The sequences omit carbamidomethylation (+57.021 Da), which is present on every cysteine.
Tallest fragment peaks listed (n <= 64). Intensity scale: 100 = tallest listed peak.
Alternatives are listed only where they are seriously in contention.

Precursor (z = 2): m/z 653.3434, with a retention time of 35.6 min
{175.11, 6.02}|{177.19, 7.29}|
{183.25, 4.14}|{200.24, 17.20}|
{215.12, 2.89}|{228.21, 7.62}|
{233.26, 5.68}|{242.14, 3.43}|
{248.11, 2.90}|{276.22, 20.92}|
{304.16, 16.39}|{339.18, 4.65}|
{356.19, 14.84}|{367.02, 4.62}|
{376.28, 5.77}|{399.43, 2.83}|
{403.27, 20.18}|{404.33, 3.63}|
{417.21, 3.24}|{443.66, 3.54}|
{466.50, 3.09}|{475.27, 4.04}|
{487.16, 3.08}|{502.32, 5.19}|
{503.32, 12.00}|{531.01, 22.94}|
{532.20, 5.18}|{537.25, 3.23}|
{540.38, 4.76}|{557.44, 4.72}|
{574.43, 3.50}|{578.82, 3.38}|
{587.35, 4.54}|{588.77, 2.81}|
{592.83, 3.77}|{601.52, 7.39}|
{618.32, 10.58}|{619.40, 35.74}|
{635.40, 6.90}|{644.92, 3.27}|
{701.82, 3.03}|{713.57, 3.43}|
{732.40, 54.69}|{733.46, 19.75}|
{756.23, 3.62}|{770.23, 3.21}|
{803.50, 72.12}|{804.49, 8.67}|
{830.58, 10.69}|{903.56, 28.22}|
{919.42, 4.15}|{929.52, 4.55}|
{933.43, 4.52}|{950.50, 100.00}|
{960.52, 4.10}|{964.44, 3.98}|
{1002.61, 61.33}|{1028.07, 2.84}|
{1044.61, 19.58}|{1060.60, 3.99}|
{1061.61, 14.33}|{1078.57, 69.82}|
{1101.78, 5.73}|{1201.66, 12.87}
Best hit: NLQFALSEIDR
ID confidence: 99%
Chemical formula: C57H92N16O19; Monoisotopic mass: 1304.6725 Da; Share of listed intensity explained: 64%; Cleavages seen: 7 of 10; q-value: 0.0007; Residues the ladder does not order: N1-L2, S7-E8, I9-D10
Labelled peaks:
175.11,y1
200.24,a2
228.21,b2
339.18,b3-17
356.19,b3
403.27,y3
404.33,y3 iso1
475.27,a4
503.32,b4
531.01,y9-18^2
574.43,b5
619.40,y5
732.40,y6
733.46,y6 iso1
803.50,y7
804.49,y7 iso1
903.56,b8
933.43,y8-17
950.50,y8
1060.60,y9-18
1061.61,y9-17
1078.57,y9

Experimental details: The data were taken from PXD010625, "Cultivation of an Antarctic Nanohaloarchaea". The sample: run type: fraction series; organism: Candidatus Nanohaloarchaeum antarcticus with Halorubrum lacusprofundi (enrichment co-culture); material: cells (whole cell protein extract); extract: SDS-PAGE gel slice, in-gel trypsin digest; fraction: gel slice below 52 kDa. For digestion, trypsin was used. Note that the instrument was Orbitrap Fusion Lumos. Fragment tolerance: 0.5 m/z.